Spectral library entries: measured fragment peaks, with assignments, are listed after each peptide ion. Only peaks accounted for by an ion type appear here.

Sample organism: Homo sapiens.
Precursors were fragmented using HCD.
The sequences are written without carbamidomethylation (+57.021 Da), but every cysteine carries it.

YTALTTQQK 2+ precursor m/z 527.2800
```text
101.071=6.9 [immonium Q]
129.102=12.3 [y1-H2O]
130.087=5.2 [y1-NH3]
136.076=100.0 [immonium Y]
145.097=7.3 [int(TA-CO)]
147.113=7.7 [y1]
157.134=7.9 [int(AL-CO)]
173.092=6.6 [int(TA)]
185.128=5.2 [int(AL)]
215.140=2.8 [int(LT)]
230.114=4.1 [int(TQ)]
237.123=50.9 [a2]
247.108=36.2 [b2-H2O]
257.124=3.8 [int(QQ)]
257.161=6.2 [y2-H2O]
258.145=10.4 [y2-NH3]
265.118=16.6 [b2]
275.171=10.9 [y2]
286.176=4.3 [int(TAL)]
318.145=22.6 [b3-H2O]
331.161=2.8 [int(TTQ)]
336.156=4.4 [b3]
358.172=2.8 [int(TQQ)]
385.219=7.4 [y3-H2O]
386.203=11.3 [y3-NH3]
403.230=5.9 [y3]
504.277=18.5 [y4]
587.314=2.4 [y5-H2O]
605.326=39.6 [y5]
700.400=2.6 [y6-H2O]
718.409=26.9 [y6]
771.437=4.5 [y7-H2O]
772.422=2.5 [y7-NH3]
789.447=56.3 [y7]
890.494=22.6 [y8]
```
Estimated confidence: 90%

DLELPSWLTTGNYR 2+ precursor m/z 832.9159
```text
102.055=16.0 [immonium E]
131.082=4.7 [int(TG-CO)]
136.076=22.4 [immonium Y]
157.097=15.4 [int(PS-CO)]
159.077=14.5 [int(TG)]
159.092=17.9 [immonium W]
167.081=12.1 [int(PS-H2O)]
175.119=13.1 [y1]
183.149=14.4 [int(LP-CO)]
185.092=18.1 [int(PS)]
187.144=6.4 [int(LT-CO)]
197.129=8.4 [int(LT-H2O)]
201.124=100.0 [a2]
211.144=10.7 [int(LP)]
215.139=11.2 [int(LT)]
229.118=88.2 [b2]
243.134=6.1 [int(LE)]
358.161=44.9 [b3]
371.172=7.5 [int(PSW)]
610.295=11.0 [y5]
711.343=30.2 [y6]
824.426=20.2 [y7]
1010.506=12.8 [y8]
1097.544=12.5 [y9]
1176.577=5.5 [y10-H2O]
1177.562=5.6 [y10-NH3]
1194.591=69.9 [y10]
```
Estimated confidence: 99%